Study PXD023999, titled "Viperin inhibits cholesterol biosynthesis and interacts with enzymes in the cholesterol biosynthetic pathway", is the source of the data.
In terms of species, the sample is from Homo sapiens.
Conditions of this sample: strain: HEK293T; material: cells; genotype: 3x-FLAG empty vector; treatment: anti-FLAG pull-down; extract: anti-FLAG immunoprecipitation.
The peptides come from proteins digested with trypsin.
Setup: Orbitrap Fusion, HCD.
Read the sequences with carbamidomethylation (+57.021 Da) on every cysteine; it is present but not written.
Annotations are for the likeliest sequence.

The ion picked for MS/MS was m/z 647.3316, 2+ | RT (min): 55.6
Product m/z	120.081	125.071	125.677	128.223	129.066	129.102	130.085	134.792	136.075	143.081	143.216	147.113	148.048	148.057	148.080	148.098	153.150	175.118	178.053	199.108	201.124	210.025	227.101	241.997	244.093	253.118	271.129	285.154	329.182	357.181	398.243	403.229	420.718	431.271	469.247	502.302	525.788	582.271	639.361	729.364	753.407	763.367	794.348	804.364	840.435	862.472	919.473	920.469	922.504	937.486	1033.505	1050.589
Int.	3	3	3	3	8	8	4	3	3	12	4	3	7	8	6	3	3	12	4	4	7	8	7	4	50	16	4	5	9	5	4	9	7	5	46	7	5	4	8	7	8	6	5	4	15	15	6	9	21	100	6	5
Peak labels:
175.118	y1
403.229	y3
502.302	y4
639.361	y5
753.407	y6
840.435	y7
420.718	y7^2
937.486	y8
469.247	y8^2
1050.589	y9
525.788	y9^2
129.066	b2
244.093	b3
357.181	b4
919.473	y8-H2O
920.469	y8-NH3
329.182	a4
Hits:
1. GADLPSNHVIDR, very strong, 99%
Modified residues: none | Intensity explained: 59% | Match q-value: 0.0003 | Protein: Protein arginine N-methyltransferase 5 (PRMT5, O14744) | Residues: 209-220 | Species: Homo sapiens | Precursor neutral mass: 1292.649 Da | Residues whose order the peaks leave open: G1-A2, I10-D11